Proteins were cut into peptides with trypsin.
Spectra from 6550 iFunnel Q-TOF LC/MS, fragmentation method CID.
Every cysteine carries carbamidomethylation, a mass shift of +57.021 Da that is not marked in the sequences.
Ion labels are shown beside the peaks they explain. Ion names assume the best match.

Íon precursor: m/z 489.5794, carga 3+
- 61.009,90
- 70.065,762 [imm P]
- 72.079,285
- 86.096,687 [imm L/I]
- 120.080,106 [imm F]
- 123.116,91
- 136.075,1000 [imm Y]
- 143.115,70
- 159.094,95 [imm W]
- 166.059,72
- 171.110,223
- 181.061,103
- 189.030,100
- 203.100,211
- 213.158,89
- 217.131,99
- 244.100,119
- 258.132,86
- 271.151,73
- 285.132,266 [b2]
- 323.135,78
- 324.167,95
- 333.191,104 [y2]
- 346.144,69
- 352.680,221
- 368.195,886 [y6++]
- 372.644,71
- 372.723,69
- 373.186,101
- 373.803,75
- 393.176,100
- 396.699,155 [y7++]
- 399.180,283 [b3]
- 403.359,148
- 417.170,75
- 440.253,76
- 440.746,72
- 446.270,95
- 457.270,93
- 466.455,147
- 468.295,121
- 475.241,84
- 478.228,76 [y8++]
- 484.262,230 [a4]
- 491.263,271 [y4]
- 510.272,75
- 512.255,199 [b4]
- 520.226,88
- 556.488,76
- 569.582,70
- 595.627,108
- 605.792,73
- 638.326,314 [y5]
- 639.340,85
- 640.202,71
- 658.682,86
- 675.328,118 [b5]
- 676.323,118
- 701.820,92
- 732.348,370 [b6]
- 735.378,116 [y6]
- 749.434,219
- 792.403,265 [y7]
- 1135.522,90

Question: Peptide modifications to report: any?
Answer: No reportable modification.

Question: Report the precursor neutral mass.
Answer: 1465.716 Da, where the mass equals 3 times (m/z − 1.00728).

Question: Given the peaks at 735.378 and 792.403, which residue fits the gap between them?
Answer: The residue mass of glycine (G) is 57.021, which matches the gap of 57.025.

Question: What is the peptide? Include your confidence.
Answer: FHNIYGPFGTWK (99%)